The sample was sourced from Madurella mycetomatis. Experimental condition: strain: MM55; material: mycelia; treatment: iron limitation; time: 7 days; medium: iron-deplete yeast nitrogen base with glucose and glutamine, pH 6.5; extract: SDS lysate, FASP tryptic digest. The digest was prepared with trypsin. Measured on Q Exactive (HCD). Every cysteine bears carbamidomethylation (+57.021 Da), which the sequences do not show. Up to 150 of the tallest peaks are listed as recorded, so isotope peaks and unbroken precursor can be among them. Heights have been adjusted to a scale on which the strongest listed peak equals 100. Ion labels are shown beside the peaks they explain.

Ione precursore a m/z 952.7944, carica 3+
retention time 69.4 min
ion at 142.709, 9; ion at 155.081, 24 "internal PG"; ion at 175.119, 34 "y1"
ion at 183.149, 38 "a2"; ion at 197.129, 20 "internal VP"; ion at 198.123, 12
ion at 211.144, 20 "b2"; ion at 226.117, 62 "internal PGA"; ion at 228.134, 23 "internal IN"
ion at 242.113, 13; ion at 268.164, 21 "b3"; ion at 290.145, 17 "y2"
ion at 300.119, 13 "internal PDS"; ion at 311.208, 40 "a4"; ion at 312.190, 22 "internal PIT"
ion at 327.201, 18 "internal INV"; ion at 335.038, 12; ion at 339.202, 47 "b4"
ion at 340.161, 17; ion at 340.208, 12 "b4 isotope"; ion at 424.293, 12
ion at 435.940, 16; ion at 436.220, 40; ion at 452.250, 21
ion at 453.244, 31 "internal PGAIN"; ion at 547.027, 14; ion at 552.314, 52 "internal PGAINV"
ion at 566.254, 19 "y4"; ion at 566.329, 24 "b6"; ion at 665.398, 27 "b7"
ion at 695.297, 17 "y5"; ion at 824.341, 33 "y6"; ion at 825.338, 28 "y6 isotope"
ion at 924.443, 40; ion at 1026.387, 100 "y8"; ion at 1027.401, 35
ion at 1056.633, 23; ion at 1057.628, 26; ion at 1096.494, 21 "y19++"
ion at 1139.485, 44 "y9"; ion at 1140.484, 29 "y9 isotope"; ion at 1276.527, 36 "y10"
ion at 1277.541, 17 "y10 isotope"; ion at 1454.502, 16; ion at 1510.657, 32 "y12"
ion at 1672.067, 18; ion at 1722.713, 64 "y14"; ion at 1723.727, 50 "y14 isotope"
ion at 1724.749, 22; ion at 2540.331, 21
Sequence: IPGAINVPITSAPDSFHISDEEFEDR
P(correct): 0.99
Mods: none
Elemental formula: C126H190N32O44
Monoisotopic mass: 2855.3614 Da
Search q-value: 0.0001
Protein's organism: Madurella mycetomatis
Measured neutral mass: 2855.361 Da